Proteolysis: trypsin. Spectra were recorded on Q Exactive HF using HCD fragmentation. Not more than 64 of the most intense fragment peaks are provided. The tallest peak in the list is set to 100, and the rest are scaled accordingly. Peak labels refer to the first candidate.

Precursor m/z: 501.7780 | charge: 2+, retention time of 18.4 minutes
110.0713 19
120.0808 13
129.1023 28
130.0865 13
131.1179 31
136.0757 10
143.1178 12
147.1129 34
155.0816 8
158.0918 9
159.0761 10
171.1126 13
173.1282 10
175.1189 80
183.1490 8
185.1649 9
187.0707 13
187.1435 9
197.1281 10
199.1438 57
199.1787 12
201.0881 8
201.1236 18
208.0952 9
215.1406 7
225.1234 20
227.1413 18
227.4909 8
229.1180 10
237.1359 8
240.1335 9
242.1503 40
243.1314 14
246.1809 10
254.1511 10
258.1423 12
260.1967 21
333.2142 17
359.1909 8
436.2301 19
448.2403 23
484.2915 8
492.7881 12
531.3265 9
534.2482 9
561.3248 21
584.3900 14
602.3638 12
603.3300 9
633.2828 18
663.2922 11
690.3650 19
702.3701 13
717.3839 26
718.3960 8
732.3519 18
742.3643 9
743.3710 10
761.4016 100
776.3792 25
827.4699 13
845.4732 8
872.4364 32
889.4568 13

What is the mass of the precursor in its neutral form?
Take the m/z, subtract 1.00728, multiply what remains by 2, and you get 1001.541 Da.

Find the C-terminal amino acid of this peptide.
Residue: lysine (K).

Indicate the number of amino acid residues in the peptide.
9 residues.

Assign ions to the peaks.
- y1, 147.1129
- y2, 246.1809
- y3, 333.2142
- y4, 448.2403
- y5, 561.3248
- y6, 690.3650
- y7, 761.4016
- y8, 889.4568
- b2, 242.1503
- y1-H2O, 129.1023
- y1-NH3, 130.0865
- y8-NH3, 872.4364
- y8-H2O^2, 436.2301
- b2-NH3, 225.1234

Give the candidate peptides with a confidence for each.
LQAEIDSVK (confidence 0.99)

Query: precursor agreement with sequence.
Calculated m/z: 501.7769; error: +2.1 ppm.

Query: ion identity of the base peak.
You are looking at y7 at m/z 761.4016, which corresponds to the last 7 residues (AEIDSVK), charge 1+.

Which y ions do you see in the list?
y1, y2, y3, y4, y5, y6, y7 and y8.